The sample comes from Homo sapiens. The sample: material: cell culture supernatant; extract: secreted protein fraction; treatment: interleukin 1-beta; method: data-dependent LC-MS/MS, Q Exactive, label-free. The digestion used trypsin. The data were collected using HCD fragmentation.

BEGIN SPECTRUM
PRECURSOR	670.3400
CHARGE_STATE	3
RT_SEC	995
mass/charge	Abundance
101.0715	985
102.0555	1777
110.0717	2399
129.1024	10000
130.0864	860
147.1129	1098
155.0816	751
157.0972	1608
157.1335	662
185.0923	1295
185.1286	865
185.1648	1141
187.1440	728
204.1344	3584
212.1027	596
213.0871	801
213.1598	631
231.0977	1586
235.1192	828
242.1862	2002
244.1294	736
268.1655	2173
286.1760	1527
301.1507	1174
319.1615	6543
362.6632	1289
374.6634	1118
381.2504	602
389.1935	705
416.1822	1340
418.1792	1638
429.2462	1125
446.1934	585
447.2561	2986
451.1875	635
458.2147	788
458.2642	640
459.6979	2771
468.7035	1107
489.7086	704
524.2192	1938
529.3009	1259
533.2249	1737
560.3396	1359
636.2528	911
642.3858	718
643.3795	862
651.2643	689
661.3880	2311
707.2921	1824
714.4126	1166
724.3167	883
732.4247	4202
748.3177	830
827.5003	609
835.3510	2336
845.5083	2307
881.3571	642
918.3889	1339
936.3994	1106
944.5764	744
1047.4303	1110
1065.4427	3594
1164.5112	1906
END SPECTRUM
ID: SPGPHC[Carbamidomethyl]AQTEVIATLKN[Deamidated]GK (confidence 99%)
Formula: C85H141N25O29S
Theoretical neutral mass: 2008.0048 Da
Mass error: -3.3 ppm
Bonds covered: 14 of 18
Protein match: C-X-C motif chemokine 3 (CXCL3, P19876)
Taxon: Homo sapiens
Order not shown by the fragments: S1-P2, G3-C6
Fragment assignments: 101.07 Q immonium | 102.06 E immonium | 110.07 H immonium | 129.10 y1-H2O | 130.09 y1-NH3 | 147.11 y1 | 155.08 PG internal | 157.10 a2 | 157.13 IA-CO internal | 185.09 b2 | 185.13 IA internal | 185.16 VI-CO internal | 204.13 y2 | 213.09 TE-H2O internal | 213.16 VI internal | 231.10 TE internal | 235.12 PH internal | 242.19 LK internal | 244.13 KN[Deamidated] internal | 268.17 IAT-H2O internal | 286.18 IAT internal | 301.15 y3-H2O | 319.16 y3 | 389.19 PGPH internal | 418.18 b8^2 | 429.25 y4-H2O | 447.26 y4 | 458.21 b5-H2O | 458.26 TLKN[Deamidated] internal | 459.70 b9-H2O^2 | 468.70 b9^2 | 524.22 b10-H2O^2 | 533.22 b10^2 | 560.34 y5 | 636.25 b6 | 643.38 y6-H2O | 661.39 y6 | 707.29 b7 | 714.41 y7-H2O | 732.42 y7 | 827.50 y8-H2O | 835.35 b8 | 845.51 y8 | 918.39 b9-H2O | 936.40 b9 | 944.58 y9 | 1047.43 b10-H2O | 1065.44 b10 | 1164.51 b11